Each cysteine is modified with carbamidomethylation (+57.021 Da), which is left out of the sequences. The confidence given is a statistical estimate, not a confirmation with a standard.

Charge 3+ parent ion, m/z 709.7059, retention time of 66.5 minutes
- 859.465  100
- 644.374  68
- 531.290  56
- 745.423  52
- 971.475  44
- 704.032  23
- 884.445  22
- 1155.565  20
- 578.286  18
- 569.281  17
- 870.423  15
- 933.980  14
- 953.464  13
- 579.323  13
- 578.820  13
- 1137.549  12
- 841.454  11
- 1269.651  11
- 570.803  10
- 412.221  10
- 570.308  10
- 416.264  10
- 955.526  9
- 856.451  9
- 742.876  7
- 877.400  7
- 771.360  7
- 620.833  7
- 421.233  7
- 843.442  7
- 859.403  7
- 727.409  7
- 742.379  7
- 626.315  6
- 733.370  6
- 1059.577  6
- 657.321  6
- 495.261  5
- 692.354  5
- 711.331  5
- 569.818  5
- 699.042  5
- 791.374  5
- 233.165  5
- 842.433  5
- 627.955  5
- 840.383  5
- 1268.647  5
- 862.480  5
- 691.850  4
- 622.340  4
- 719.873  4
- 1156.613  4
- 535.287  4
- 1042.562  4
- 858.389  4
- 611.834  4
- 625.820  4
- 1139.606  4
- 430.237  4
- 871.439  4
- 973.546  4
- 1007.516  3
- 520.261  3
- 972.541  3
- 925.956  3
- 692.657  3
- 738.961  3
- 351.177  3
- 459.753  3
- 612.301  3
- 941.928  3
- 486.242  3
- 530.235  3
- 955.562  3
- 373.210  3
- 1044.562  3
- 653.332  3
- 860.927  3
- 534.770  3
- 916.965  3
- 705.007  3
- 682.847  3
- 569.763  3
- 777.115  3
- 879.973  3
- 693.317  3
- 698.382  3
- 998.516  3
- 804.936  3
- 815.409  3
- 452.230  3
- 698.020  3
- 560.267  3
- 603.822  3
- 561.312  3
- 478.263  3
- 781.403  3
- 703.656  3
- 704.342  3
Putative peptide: IFCVHGGLSPSINTLDQIR [confident]
Modified residues: only the fixed ones; Chemical formula: C93H151N27O28S; Precursor mass error: +0.8 ppm; Explained intensity: 77%; Backbone bonds with an ion: 14 of 18; Residues whose order the peaks leave open: C3-V4, Q17-R19
Fragment matches:
| m/z | ion |
|---|---|
| 233.165 | a2 |
| 351.177 | int VHGG |
| 373.210 | y6²⁺ |
| 412.221 | int PSIN |
| 416.264 | y3 |
| 421.233 | y7-H2O²⁺ |
| 430.237 | y7²⁺ |
| 478.263 | y8-NH3²⁺ |
| 486.242 | b9²⁺ |
| 520.261 | b4 |
| 531.290 | y4 |
| 534.770 | b10²⁺ |
| 569.281 | b11-H2O²⁺ |
| 569.818 | y10-H2O²⁺ |
| 570.308 | y10-NH3²⁺ |
| 578.286 | b11²⁺ |
| 578.820 | y10²⁺ |
| 579.323 | y10²⁺ M+1 |
| 622.340 | y11²⁺ |
| 625.820 | b12-H2O²⁺ |
| 644.374 | y5 |
| 657.321 | b5 |
| 682.847 | b13-H2O²⁺ |
| 691.850 | b13²⁺ |
| 692.354 | b13²⁺ M+1 |
| 698.382 | y13-H2O²⁺ |
| 704.032 | prec-NH3³⁺ |
| 727.409 | y6-H2O |
| 733.370 | b14-H2O²⁺ |
| 742.379 | b14²⁺ |
| 742.876 | b14²⁺ M+1 |
| 745.423 | y6 |
| 771.360 | b7 |
| 841.454 | y7-H2O |
| 842.433 | y7-NH3 |
| 856.451 | a8 |
| 859.465 | y7 |
| 884.445 | b8 |
| 933.980 | y17²⁺ |
| 953.464 | b9-H2O |
| 955.526 | y8-NH3 |
| 971.475 | b9 |
| 972.541 | y8 |
| 973.546 | y8 M+1 |
| 998.516 | y18-H2O²⁺ |
| 1007.516 | y18²⁺ |
| 1042.562 | y9-NH3 |
| 1059.577 | y9 |
| 1137.549 | b11-H2O |
| 1139.606 | y10-NH3 |
| 1155.565 | b11 |
| 1268.647 | b12 |

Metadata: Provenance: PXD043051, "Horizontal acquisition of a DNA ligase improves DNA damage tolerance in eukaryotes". Species: Adineta vaga. Protein cleavage by trypsin. Instrument | timsTOF Pro.